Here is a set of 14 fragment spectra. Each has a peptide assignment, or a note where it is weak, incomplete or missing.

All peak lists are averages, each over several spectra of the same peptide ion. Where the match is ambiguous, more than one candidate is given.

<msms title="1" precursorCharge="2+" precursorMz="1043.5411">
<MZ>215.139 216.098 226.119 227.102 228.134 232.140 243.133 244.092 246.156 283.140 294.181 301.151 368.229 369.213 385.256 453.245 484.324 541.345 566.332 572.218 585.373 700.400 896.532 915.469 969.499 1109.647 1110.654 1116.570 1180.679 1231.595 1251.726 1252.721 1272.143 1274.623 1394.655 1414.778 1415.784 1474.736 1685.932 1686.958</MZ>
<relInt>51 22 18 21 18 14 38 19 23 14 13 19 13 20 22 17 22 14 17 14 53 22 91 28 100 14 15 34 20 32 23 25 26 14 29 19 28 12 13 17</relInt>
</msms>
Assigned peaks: y2 246.156, y8 915.469
Candidate sequences:
* LM[+15.9949]SAVLNQQGLPSAWLDAR | 60%
* WTSSLTLNYFLWRDRK | 5%
* other | 35%

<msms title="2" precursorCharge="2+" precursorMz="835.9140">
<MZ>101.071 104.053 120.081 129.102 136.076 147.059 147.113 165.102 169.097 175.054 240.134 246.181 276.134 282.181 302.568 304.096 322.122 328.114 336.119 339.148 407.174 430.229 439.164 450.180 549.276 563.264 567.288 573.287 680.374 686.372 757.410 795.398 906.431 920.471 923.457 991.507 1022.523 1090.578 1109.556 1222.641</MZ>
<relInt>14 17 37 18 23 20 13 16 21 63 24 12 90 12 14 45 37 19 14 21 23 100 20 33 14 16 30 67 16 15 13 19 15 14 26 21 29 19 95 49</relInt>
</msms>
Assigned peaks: y1 147.113, y4 430.229, y5 567.288, y6 680.374, y7 795.398, y8 923.457, y9 1022.523, y10 1109.556, y11 1222.641, y1-H2O 129.102, y5-H2O 549.276, y8-NH3 906.431, imm Q 101.071, imm M 104.053, imm F 120.081
Candidate sequences:
* [+42.0106]-MFQLSVQDIHPGEK | 99%
Order not shown by the fragments: M1-Q3, P11-E13

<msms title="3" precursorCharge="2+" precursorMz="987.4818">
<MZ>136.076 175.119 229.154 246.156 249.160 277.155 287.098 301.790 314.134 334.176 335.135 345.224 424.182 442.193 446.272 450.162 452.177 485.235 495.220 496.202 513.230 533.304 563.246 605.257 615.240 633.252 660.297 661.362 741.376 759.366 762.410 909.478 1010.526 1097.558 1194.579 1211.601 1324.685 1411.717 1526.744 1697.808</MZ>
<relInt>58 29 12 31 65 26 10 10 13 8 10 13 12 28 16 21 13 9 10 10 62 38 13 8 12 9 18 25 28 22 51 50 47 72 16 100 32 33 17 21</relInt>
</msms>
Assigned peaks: y1 175.119, y2 246.156, y3 345.224, y4 446.272, y5 533.304, y6 661.362, y7 762.410, y8 909.478, y9 1010.526, y10 1097.558, y11 1211.601, y12 1324.685, y13 1411.717, y14 1526.744, y16 1697.808, b2 277.155, b3 334.176, b5 563.246, b6-NH3 633.252, a2 249.160, internal-GND 287.098, internal-YGN 335.135, internal-YGND 450.162, imm Y 136.076
Candidate sequences:
* LYGNDSLNSTFTQSTVAR | 99%
Order not shown by the fragments: L1-Y2

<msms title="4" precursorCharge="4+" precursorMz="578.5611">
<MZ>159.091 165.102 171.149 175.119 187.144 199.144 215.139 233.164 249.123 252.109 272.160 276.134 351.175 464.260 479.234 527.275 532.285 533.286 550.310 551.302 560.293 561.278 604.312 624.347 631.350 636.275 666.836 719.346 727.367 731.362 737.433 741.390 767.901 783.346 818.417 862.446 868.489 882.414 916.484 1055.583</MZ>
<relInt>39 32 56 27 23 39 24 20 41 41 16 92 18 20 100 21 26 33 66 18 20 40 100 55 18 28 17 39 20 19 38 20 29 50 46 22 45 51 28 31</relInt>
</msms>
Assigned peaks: y12++ 666.836, y13++ 731.362, b6 624.347, b7 737.433, b3-H2O++ 175.119
Candidate sequences:
* LRPGAELLEGAHVGNFVEM[+15.9949]KK | 90%
Order not shown by the fragments: L1-E6, G10-K21

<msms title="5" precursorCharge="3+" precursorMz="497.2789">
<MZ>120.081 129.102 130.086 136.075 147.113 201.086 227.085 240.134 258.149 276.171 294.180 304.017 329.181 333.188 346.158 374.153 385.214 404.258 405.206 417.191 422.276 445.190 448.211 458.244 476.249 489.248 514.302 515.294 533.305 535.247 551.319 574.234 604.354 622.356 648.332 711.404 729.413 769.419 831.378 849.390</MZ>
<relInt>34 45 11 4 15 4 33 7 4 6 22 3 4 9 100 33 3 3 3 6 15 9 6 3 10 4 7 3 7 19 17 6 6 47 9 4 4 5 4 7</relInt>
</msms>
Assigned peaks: y3 333.188, y4 448.211, y5 535.247, y6 648.332, b7 729.413, y9-H2O++ 458.244, b7-H2O 711.404
Candidate sequences:
* LSDKLATLLSDASR | 90%
Order not shown by the fragments: L1-T7, A12-R14

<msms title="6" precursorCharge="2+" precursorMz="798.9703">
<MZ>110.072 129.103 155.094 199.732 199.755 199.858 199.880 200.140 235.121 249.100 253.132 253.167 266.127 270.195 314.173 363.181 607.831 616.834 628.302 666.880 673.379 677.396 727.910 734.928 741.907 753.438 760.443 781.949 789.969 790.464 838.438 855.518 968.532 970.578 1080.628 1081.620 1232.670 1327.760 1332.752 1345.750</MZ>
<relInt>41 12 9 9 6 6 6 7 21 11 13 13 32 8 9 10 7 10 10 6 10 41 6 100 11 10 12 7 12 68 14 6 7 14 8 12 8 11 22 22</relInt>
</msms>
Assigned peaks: y7 753.438, y9 968.532, y10 1081.620, y12 1327.760, b2 270.195, b12++ 677.396, y1-H2O 129.103, b2-NH3 253.167, precursor-H2O++ 789.969, precursor-NH3++ 790.464
Candidate sequences:
* LRFVLSQPANARPK | 90%
Order not shown by the fragments: L1-R2, F3-V4, S6-Q7, P8-R12, P13-K14

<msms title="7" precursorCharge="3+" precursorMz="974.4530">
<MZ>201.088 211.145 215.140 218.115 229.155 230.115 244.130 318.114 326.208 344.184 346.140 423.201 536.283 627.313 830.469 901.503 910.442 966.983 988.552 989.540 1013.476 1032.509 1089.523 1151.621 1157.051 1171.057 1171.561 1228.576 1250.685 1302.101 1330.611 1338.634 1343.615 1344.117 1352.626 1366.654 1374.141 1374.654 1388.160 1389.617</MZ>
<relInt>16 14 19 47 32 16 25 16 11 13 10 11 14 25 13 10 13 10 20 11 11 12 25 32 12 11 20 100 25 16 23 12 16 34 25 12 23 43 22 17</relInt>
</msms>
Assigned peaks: y2 218.115, b3 318.114, b15++ 910.442, b16++ 966.983, b17++ 1032.509, b18++ 1089.523, b19++ 1171.057, b20++ 1228.576, b21++ 1302.101, b22++ 1352.626, b23++ 1388.160, y2-NH3 201.088, b22-H2O++ 1343.615, b22-NH3++ 1344.117, b19++ M+1 1171.561
Candidate sequences:
* MGEIVTDRLEENFRELMNYDFTAQ | 90%
Order not shown by the fragments: M1-E3, I4-E15

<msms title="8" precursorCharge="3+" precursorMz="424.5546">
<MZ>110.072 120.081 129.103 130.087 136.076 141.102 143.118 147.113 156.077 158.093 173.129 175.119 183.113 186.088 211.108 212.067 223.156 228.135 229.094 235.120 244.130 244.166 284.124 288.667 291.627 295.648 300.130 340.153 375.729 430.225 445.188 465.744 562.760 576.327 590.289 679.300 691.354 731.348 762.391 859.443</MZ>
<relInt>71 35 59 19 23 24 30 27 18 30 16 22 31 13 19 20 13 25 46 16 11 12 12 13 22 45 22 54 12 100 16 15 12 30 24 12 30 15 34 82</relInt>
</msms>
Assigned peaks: y1 147.113, y4 576.327, y4++ 288.667, y5 691.354, y6 762.391, y7 859.443, y7++ 430.225, y8++ 465.744, b2 228.135, y1-H2O 129.103, y1-NH3 130.087, b2-NH3 211.108, b7-NH3 679.300, internal-PAD 284.124, internal-NNA 300.130
Candidate sequences:
* LNNAPADSWRK | 99%
Order not shown by the fragments: L1-N2, S8-R10

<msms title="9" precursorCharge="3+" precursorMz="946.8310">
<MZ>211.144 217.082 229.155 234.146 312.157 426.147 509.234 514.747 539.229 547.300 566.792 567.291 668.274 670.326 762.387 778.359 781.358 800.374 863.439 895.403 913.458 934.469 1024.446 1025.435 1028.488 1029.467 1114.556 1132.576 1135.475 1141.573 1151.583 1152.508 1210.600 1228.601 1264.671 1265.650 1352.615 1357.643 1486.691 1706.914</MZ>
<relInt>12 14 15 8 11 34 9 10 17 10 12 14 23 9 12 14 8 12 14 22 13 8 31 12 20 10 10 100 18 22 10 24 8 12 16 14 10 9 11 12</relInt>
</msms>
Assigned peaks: y4 547.300, y7 762.387, y8 863.439, y9 934.469, y11 1132.576, y11++ 566.792, b10 1151.583, b11 1264.671, b15 1706.914, b10-H2O++ 567.291
Candidate sequences:
* LREYFAGNLSIIDTLPTATGGTPFQR | 90%
Order not shown by the fragments: L1-S10, I12-L15, P16-T17, G20-T22, P23-R26

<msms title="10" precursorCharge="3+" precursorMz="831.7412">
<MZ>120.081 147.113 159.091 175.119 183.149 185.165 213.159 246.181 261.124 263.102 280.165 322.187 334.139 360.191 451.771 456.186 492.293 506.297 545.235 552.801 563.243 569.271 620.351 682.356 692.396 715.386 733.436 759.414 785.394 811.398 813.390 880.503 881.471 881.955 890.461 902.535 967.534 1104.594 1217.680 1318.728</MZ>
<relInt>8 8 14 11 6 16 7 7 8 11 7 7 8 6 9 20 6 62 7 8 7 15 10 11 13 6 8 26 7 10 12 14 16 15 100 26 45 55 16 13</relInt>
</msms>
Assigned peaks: y1 175.119, y2 322.187, y4 492.293, y5 620.351, y6 733.436, y7 880.503, y8 967.534, y9 1104.594, y9++ 552.801, y10 1217.680, y11 1318.728, y13++ 759.414, y15++ 890.461, y12-NH3++ 715.386, y15-NH3++ 881.955, internal-FD 263.102, internal-FDA 334.139, imm F 120.081
Candidate sequences:
* M[+15.9949]ESGHRFDAQTLHSFIQAVFR | 99%
Order not shown by the fragments: M1-R6, F7-D8, A9-Q10, A18-V19

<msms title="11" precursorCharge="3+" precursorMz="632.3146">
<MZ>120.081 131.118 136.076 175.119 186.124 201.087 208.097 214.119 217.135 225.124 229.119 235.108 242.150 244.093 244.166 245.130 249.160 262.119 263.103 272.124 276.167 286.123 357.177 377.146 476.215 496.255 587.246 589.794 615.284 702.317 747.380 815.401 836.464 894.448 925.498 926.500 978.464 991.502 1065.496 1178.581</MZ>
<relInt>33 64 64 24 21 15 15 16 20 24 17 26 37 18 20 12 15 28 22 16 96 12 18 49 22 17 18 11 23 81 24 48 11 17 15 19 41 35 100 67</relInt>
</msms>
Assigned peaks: y1 175.119, y2 276.167, y5 615.284, y6 702.317, y7 815.401, y8 978.464, y9 1065.496, y10 1178.581, y10++ 589.794, b2 242.150, b3 357.177, b2-NH3 225.124, internal-NV-CO 186.124, internal-NV 214.119, internal-DF-CO 235.108, internal-QD 244.093, internal-FN 262.119, internal-DF 263.103, internal-DFN 377.146, internal-DFNV 476.215, imm F 120.081, imm Y 136.076
Candidate sequences:
* LQDFNVLSYISSHDTR | 99%
Order not shown by the fragments: L1-Q2, F4-V6, S12-D14

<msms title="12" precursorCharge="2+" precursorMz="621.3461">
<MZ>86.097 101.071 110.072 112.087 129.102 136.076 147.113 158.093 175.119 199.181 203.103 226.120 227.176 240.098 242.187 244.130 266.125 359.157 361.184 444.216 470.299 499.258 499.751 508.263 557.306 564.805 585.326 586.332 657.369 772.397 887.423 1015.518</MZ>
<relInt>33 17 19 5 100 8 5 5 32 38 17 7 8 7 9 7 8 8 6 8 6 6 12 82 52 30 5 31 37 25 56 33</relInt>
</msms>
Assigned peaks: y1 175.119, y3 361.184, y5 586.332, y6 657.369, y7 772.397, y8 887.423, y8++ 444.216, y9 1015.518, y9++ 508.263, y10++ 564.805, b2 227.176, b4 470.299, b5 585.326, y1-NH3 158.093, y9-H2O++ 499.258, y9-NH3++ 499.751, a2 199.181, internal-LK 242.187, internal-KD 244.130, internal-KDD 359.157, imm L/I 86.097, imm R-NH3 112.087
Candidate sequences:
* LLKDDAPKGER | 99%
Order not shown by the fragments: P7-K8, G9-E10

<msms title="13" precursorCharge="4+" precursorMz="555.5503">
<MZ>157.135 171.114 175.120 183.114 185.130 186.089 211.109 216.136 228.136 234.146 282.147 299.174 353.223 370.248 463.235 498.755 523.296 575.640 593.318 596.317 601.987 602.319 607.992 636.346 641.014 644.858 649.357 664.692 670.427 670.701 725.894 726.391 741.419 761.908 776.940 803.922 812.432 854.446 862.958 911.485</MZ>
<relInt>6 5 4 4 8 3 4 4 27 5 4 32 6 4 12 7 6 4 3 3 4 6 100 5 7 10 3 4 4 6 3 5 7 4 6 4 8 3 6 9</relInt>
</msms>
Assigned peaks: y1 175.120, y11++ 644.858, y12++ 726.391, y13++ 761.908, y14++ 812.432, y15++ 862.958, y15+++ 575.640, y16++ 911.485, y16+++ 607.992, y17+++ 641.014, y18+++ 664.692, b2 228.136, b3 299.174, y11-NH3++ 636.346, y14-NH3++ 803.922, y15-NH3++ 854.446, b2-NH3 211.109, b3-NH3 282.147, internal-AV 171.114, internal-NA 186.089, internal-PTPAR 523.296
Candidate sequences:
* LNAVPTTAYPTPARRPHNSR | 90%
Order not shown by the fragments: L1-N2, P10-S19

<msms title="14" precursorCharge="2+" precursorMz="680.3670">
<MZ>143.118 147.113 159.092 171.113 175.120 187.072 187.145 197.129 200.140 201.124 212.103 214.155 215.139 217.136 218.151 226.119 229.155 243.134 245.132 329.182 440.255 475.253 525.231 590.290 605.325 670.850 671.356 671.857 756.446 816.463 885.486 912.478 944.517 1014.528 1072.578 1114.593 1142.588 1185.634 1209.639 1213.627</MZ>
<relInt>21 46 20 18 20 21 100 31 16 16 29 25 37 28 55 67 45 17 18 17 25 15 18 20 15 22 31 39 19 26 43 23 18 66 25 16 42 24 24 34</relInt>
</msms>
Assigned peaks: y1 147.113, y2 218.151, y4 475.253, b6 756.446, b7 885.486, b8 1014.528, b9 1142.588, b10 1213.627, y2-H2O 200.140, y2-NH3 201.124, y3-NH3 329.182, a9 1114.593, a10 1185.634, precursor-NH3++ 671.857
Candidate sequences:
* LPRELFEEQAK | 99%
Order not shown by the fragments: L1-F6

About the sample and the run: The biological source of the sample is Escherichia coli. These are HCD spectra.